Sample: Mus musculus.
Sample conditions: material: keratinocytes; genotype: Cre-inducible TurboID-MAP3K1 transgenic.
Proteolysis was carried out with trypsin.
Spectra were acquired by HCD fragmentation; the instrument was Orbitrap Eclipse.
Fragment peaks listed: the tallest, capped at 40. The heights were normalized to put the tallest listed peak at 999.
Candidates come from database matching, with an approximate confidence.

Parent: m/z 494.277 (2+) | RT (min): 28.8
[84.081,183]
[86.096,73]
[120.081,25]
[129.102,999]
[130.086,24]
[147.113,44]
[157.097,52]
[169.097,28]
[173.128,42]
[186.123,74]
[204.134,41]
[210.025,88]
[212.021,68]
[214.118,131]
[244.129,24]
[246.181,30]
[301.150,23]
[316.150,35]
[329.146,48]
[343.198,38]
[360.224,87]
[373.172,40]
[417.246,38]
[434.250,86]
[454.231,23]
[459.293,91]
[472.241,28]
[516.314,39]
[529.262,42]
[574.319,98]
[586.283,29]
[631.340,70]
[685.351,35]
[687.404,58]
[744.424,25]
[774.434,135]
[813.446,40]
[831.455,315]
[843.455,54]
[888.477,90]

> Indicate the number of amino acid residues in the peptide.
Length: 9 residues.

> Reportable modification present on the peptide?
Reportable modification: yes; carbamidomethylation on the N-terminus.

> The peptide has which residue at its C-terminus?
K = lysine.

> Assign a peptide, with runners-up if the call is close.
  (cam)-VGSLDVNVK, high

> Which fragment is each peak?
a1: 129.102
y8: 831.455
imm K-17: 84.081
y7: 774.434
b2: 214.118
y5: 574.319
y4: 459.293
y3: 360.224
a2: 186.123
imm L/I: 86.096
y6: 687.404
b1: 157.097
int DVN: 329.146
y1: 147.113
b5: 529.262
y8-18: 813.446
int GSLD: 373.172
y3-17: 343.198
int SLD: 316.150
y2: 246.181
y1-17: 130.086
b3: 301.150

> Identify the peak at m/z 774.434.
m/z 774.434, ion y7, the last 7 residues (SLDVNVK), charge 1+.

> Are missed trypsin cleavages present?
Missed cleavages: none.

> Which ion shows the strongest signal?
Ion: a1. m/z: 129.102. Corresponds to the first residue (V), charge 1+, minus CO.